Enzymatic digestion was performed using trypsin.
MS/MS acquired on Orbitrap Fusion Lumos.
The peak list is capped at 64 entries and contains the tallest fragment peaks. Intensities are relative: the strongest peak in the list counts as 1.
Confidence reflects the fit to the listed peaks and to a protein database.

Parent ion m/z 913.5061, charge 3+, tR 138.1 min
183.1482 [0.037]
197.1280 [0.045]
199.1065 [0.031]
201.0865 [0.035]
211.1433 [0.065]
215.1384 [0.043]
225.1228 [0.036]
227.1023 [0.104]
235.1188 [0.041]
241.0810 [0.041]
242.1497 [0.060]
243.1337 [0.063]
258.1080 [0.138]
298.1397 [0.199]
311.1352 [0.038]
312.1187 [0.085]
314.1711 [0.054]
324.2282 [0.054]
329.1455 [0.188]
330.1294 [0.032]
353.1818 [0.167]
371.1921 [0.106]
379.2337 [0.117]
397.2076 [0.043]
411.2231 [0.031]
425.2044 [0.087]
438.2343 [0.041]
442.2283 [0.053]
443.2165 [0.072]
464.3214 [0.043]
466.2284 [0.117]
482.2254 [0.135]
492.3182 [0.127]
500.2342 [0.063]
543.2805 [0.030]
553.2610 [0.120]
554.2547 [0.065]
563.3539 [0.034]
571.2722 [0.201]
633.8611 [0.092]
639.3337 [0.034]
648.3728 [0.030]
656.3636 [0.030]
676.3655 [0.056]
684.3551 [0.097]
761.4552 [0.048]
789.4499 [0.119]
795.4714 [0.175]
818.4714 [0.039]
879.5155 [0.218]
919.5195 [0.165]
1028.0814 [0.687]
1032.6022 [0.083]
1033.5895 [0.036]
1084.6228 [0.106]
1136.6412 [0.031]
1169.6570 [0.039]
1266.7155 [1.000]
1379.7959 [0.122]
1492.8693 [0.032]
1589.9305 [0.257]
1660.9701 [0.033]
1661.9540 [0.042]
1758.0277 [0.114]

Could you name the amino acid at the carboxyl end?
That is arginine (R).

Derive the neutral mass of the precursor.
2737.496 Da [(m/z − 1.00728) × 3].

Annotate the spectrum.
818.47 (y8) | 919.52 (y9) | 1032.60 (y10) | 1169.66 (y11) | 1266.72 (y12) | 633.86 (y12 2+) | 1379.80 (y13) | 1492.87 (y14) | 1589.93 (y15) | 795.47 (y15 2+) | 1660.97 (y16) | 1758.03 (y17) | 879.52 (y17 2+) | 1028.08 (y20 2+) | 1084.62 (y21 2+) | 243.13 (b2) | 371.19 (b3) | 500.23 (b4) | 571.27 (b5) | 684.36 (b6) | 225.12 (b2-H2O) | 353.18 (b3-H2O) | 482.23 (b4-H2O) | 553.26 (b5-H2O) | 215.14 (a2) | 543.28 (a5) | 656.36 (a6) | 183.15 (int(LP-CO)) | 199.11 (int(PE-CO)) | 201.09 (int(EA)) | 211.14 (int(LP)) | 227.10 (int(PE)) | 235.12 (int(PH)) | 242.15 (int(LQ)) | 258.11 (int(QE)) | 298.14 (int(PEA)) | 311.14 (int(QEA-H2O)) | 314.17 (int(EAL)) | 324.23 (int(PLL)) | 329.15 (int(QEA)) | 379.23 (int(PAPL)) | 411.22 (int(EALP)) | 442.23 (int(LQEA)) | 466.23 (int(PEAPA)) | 492.32 (int(PAPLL))

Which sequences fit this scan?
ELQEALPEAPAPLLPHITATSLLGTR (confidence 0.99)

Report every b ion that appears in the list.
b2, b3, b4, b5 and b6.

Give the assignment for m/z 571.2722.
The peak at m/z 571.2722 belongs to b5, i.e. the first 5 residues (ELQEA), charge 1+.

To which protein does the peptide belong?
Bcl-2-like protein 13 (BCL2L13, Q9BXK5), residues 333 to 358.